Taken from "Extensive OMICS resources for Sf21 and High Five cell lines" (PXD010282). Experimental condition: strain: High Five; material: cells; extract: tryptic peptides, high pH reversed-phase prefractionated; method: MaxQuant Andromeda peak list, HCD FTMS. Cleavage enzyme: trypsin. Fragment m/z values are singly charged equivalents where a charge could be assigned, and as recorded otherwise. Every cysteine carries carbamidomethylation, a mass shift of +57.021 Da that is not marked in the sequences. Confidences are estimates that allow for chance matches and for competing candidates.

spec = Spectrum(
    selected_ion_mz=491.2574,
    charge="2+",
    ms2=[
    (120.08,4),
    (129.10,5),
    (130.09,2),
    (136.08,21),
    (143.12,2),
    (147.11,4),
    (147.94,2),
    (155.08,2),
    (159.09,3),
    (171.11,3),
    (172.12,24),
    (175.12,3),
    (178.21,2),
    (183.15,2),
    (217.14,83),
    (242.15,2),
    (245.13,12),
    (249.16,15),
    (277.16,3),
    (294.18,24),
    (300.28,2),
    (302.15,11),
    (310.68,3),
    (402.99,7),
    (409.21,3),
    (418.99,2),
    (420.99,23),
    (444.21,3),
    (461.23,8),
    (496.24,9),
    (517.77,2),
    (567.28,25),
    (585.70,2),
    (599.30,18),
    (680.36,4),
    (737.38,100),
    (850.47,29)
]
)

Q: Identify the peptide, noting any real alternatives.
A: MLGLASDFK
Certainty: 99%
Other contenders: -

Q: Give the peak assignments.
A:
- y7, 737.38
- a2, 217.14
- y8, 850.47
- y5, 567.28
- y2, 294.18
- b2, 245.13
- b3, 302.15
- y4, 496.24
- y1-18, 129.10
- y1, 147.11
- y6, 680.36
- F immonium, 120.08
- y2-17, 277.16
- internal LG, 171.11
- y3, 409.21
- y1-17, 130.09
- internal GLA, 242.15
- internal LG-28, 143.12

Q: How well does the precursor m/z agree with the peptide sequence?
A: The m/z should be 491.2573 in theory, so the error is +0.1 ppm.

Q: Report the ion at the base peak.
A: m/z 737.38 represents y7, namely the last 7 residues (GLASDFK), charge 1+.

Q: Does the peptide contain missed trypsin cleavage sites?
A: Zero.